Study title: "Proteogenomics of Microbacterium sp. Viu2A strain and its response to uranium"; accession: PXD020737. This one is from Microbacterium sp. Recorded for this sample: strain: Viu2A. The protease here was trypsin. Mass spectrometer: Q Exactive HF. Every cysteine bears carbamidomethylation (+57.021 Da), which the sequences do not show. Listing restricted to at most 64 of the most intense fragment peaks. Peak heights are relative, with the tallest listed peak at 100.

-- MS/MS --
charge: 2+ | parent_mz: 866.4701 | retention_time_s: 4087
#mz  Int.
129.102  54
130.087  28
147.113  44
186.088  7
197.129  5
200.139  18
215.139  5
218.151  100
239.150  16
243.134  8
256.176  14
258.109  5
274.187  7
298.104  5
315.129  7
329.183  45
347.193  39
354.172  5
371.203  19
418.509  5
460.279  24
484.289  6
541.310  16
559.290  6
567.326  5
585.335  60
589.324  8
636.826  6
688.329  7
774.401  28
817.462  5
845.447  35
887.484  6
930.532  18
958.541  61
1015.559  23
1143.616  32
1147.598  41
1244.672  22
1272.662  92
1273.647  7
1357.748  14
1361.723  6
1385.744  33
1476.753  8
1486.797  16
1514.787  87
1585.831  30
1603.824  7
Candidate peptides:
1. VRDLTPYLGQEIEAK (prob. 99%)
Modifications: none
Calculated mass: 1730.9203 Da
Error: +3.1 ppm
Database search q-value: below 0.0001
Measured neutral mass: 1730.926 Da
Order taken from the database: V1-R2, P6-Y7
Labelled peaks:
- 218.151: y2
- 1272.662: b11
- 1514.787: b13
- 958.541: b8
- 585.335: b5
- 129.102: y1-H2O
- 329.183: y3-H2O
- 147.113: y1
- 1147.598: y10
- 347.193: y3
- 845.447: b7
- 1385.744: b12
- 1143.616: b10
- 1585.831: b14
- 130.087: y1-NH3
- 774.401: y7
- 460.279: y4
- 1015.559: b9
- 1244.672: a11
- 371.203: b3
- 200.139: y2-H2O
- 239.150: b2-NH3
- 1486.797: a13
- 1357.748: a12
- 256.176: b2
- 1476.753: y13
- 589.324: y5
- 243.134: EI internal
- 315.129: GQE internal
- 688.329: PYLGQE internal
- 186.088: GQ internal
- 887.484: y8
- 1361.723: y12
- 636.826: b11^2+
- 484.289: b4
- 559.290: PYLGQ internal
- 215.139: LT internal
- 197.129: LT-H2O internal
- 567.326: b5-H2O
- 258.109: QE internal
- 817.462: a7
- 354.172: b3-NH3